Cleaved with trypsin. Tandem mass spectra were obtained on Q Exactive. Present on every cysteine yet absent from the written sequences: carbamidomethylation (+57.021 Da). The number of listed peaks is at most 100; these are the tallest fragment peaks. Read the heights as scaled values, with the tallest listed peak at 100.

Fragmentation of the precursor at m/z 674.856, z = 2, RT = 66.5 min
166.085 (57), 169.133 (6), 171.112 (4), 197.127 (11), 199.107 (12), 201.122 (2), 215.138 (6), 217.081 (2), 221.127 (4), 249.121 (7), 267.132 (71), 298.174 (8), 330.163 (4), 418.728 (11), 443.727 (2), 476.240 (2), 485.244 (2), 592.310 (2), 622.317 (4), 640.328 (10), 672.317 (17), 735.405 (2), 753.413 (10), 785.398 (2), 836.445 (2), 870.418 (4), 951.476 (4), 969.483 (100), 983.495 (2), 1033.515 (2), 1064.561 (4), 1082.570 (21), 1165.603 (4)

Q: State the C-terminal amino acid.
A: It is phenylalanine (F).

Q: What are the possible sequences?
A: VPTPTGSLTDLTF (prob. 95%)

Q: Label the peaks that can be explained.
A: y1 +F (166.085), y2 +T (267.132), b2 +VP (197.127), b3 +T (298.174), b7 (640.328), b8 +L (753.413), b10 +TD (969.483), b11 +L (1082.570), y2-H2O (249.121), y10-H2O (1033.515), b7-H2O (622.317), b8-H2O (735.405), b9-H2O (836.445), b10-H2O (951.476), b11-H2O (1064.561), b12-H2O (1165.603), a2 (169.133), int PT-CO (171.112), int PT (199.107), int SL (201.122), int LT (215.138), int TD (217.081), int LTD (330.163)

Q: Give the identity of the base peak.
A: Identity of m/z 969.483: b10 - the first 10 residues (VPTPTGSLTD), charge 1+.

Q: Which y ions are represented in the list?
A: y1 and y2.

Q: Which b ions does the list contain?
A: b2, b3, b7, b8, b10 and b11.